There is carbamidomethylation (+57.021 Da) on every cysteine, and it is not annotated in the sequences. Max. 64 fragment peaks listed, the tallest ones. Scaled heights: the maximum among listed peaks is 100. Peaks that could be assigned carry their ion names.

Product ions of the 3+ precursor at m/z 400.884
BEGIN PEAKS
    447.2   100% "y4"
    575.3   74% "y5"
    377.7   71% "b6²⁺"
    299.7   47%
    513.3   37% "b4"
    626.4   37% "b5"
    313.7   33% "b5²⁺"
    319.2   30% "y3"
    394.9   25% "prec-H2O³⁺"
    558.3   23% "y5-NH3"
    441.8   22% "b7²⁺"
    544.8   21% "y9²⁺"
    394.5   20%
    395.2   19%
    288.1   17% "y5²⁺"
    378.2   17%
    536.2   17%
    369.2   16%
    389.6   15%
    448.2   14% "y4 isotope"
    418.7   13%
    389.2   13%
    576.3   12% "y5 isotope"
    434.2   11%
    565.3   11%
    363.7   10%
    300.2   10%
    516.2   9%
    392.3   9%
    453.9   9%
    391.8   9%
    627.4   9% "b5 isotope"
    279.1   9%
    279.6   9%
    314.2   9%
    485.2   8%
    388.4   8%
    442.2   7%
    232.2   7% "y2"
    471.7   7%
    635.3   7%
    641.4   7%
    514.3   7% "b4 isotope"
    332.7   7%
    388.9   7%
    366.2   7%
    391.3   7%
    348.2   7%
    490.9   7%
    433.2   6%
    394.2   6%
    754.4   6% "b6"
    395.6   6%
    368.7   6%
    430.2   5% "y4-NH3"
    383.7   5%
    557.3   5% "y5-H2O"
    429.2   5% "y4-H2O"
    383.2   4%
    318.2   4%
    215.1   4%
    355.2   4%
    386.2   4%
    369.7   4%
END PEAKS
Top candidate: IRNEIQQSGR
Confidence: 98%
PTMs: none; Calculated mass: 1199.6371 Da; Measured neutral mass: 1199.630 Da

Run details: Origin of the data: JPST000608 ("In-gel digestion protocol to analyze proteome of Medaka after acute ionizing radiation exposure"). Adult wild-type Medaka were either sham-exposed or acutely exposed to 0.5 Gy of caesium-137 gamma radiation, then dissected 24 h later into carcasses, organs and intestines. Tissue proteomes were compared by SDS-PAGE lane fractionation, in-gel tryptic digestion and LC-MS/MS to find radiation-responsive proteins. Chloroform/methanol/water homogenization, SDS-PAGE, each lane cut into 10 sections, in-gel DTT/iodoacetamide reduction-alkylation and trypsin digestion; nanoLC C18 PepMap 90 min gradient, Orbitrap Fusion, ion-trap CID MS2 top-speed. enzyme=trypsin. Low-resolution MS/MS; allow 0.5 m/z on fragment masses.